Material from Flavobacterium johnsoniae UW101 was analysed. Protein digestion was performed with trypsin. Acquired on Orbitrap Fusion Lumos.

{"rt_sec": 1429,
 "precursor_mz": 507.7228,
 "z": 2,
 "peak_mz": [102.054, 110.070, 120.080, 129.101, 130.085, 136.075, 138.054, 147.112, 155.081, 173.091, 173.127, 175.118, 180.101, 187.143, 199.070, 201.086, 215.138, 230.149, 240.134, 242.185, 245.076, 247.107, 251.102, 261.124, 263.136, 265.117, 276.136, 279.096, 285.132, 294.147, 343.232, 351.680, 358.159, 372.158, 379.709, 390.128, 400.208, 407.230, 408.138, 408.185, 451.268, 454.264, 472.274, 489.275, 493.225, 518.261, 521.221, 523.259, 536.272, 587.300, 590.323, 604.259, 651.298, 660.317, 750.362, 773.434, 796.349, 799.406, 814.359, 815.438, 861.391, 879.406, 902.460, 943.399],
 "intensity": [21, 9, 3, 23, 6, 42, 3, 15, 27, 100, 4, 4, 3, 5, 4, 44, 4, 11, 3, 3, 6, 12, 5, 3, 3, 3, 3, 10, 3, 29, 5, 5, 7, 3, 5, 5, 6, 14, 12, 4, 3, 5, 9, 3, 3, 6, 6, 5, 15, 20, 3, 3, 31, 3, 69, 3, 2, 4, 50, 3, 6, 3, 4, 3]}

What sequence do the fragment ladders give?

A neutral mass of 1013.431 Da follows from the precursor at m/z 507.7228 with charge 2+.

y ions in order from the C-terminus, measured from water plus a proton (19.018):
y1 147.112: +128.094 = K
y2 294.147: +147.035 = M(+15.99)
y3 407.230: +113.083 = L/I
y4 536.272: +129.042 = E
y5 651.298: +115.026 = D
y6 814.359: +163.061 = Y
y7 943.399: +129.040 = E
Difference between MH+ and the last y ion: 71.04 = A

The peptide that matches is AEYDELM(+15.99)K, with a calculated mass of 1013.438 Da. The ladders do not distinguish L from I.

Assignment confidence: 0.99
Peak assignments: 102.054 (imm(E)); 129.101 (y1-H2O); 130.085 (y1-NH3); 136.075 (imm(Y)); 147.112 (y1); 173.091 (a2); 201.086 (b2); 230.149 (y2-CH4SO); 245.076 (int DE); 251.102 (int YD-CO); 261.124 (int LM(+15.99)); 276.136 (y2-H2O); 279.096 (int YD); 294.147 (y2); 343.232 (y3-CH4SO); 358.159 (int DEL); 390.128 (int EYD-H2O); 407.230 (y3); 408.138 (int EYD); 472.274 (y4-CH4SO); 518.261 (y4-H2O); 521.221 (int YDEL); 536.272 (y4); 587.300 (y5-CH4SO); 651.298 (y5); 750.362 (y6-CH4SO); 796.349 (y6-H2O); 814.359 (y6); 879.406 (y7-CH4SO); 943.399 (y7)